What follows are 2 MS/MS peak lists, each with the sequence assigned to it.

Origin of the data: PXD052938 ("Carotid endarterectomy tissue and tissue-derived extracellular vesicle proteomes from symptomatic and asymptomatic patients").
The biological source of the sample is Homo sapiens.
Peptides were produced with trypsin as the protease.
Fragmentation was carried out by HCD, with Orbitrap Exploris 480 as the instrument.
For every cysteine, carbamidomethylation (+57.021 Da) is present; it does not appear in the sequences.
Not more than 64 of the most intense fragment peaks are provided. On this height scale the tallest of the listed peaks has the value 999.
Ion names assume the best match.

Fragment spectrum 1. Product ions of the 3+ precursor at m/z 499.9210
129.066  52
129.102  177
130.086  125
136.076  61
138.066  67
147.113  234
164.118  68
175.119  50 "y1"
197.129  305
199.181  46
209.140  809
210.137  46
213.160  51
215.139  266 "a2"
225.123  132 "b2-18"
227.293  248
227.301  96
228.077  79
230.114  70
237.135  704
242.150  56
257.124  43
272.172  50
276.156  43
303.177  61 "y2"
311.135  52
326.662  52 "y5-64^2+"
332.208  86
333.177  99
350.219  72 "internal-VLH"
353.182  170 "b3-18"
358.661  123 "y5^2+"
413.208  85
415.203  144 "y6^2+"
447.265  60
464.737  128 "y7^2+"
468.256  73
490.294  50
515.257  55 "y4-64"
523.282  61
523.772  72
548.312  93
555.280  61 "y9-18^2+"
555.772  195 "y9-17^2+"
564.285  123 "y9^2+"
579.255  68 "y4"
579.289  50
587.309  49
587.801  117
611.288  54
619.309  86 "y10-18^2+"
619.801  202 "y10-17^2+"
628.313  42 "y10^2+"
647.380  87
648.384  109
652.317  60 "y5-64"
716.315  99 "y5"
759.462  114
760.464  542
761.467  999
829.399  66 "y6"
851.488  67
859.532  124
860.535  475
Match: ELQQAVLHM(+15.99)EQR
ID confidence: 0.99
Precursor mass error: +0.4 ppm
From protein: Nucleobindin-1 (NUCB1, Q02818)
Measured neutral mass: 1496.741 Da

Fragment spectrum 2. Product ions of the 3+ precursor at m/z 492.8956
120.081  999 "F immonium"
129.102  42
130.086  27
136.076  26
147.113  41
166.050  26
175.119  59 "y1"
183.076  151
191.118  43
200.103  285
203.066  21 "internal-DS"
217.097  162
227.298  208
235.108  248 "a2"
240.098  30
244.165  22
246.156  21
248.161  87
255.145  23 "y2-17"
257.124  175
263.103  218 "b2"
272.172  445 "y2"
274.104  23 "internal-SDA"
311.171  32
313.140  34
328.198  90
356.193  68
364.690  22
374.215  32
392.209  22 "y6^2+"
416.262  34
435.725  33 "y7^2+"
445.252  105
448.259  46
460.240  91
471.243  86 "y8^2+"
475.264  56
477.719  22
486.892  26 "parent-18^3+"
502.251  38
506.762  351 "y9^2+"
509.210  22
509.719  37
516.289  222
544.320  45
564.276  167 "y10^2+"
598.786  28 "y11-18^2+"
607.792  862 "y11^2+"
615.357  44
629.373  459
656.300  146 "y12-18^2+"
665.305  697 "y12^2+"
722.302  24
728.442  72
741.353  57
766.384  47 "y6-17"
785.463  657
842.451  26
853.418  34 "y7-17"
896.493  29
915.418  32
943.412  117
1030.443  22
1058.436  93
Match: FDSDAASPREEPR
ID confidence: 0.99
Precursor mass error: +0.6 ppm
From protein: HLA class I histocompatibility antigen, B alpha chain (HLA-B, P01889)
Measured neutral mass: 1475.665 Da
Further peaks fit a co-eluting peptide: AQGVLAAQAR (2+), giving b2 200.10, y2 246.16, b3 257.12, b4 356.19, y3 374.22, y4 445.25, y5 516.29, y6 629.37, y7 728.44, y8 785.46